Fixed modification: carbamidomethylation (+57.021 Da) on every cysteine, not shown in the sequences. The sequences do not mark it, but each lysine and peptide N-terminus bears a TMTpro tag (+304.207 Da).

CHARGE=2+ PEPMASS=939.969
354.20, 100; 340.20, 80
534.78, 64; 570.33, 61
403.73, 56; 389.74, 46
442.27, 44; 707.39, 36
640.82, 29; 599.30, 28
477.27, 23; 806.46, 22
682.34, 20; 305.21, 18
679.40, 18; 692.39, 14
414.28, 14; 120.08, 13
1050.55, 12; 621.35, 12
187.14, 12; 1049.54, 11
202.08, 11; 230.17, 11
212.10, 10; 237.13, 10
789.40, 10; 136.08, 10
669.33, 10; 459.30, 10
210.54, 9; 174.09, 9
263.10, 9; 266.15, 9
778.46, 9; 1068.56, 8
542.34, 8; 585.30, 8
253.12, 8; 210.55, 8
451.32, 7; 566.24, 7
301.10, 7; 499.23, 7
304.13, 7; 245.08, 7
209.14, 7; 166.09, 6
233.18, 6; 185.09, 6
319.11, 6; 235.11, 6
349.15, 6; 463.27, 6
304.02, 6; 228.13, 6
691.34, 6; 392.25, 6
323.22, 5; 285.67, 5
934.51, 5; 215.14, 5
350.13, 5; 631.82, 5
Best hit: HQHVFDETTLNSF
Match confidence: 0.99
Theoretical neutral mass: 1877.9233 Da
Explained intensity: 43%
Bonds covered: 8 of 12
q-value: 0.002
From protein: Fumarylacetoacetase (Fah, P25093)
Location: 58-70
Observed mass: 1877.923 Da
Residues the ladder does not order: F5-D6, T8-N11
Fragment annotation: 534.78 -> b6++ | 570.33 -> b2 | 442.27 -> b1 | 707.39 -> b3 | 640.82 -> b8-H2O++ | 599.30 -> b7++ | 806.46 -> b4 | 682.34 -> y6 | 305.21 -> intact tag | 679.40 -> a3 | 414.28 -> a1 | 120.08 -> immonium F | 1050.55 -> b6-H2O | 778.46 -> a4 | 1068.56 -> b6 | 542.34 -> a2 | 253.12 -> y2 | 499.23 -> internal HVFD | 166.09 -> y1 | 235.11 -> y2-H2O | 349.15 -> y3-H2O | 691.34 -> b9-H2O++ | 350.13 -> y3-NH3

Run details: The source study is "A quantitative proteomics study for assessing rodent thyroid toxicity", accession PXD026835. Sample origin: Rattus norvegicus. Sample details: strain: Wistar (RjHan:WI), male; material: liver; fraction: 2. Digestion enzyme: trypsin. How were the spectra acquired? On Q Exactive HF, using HCD.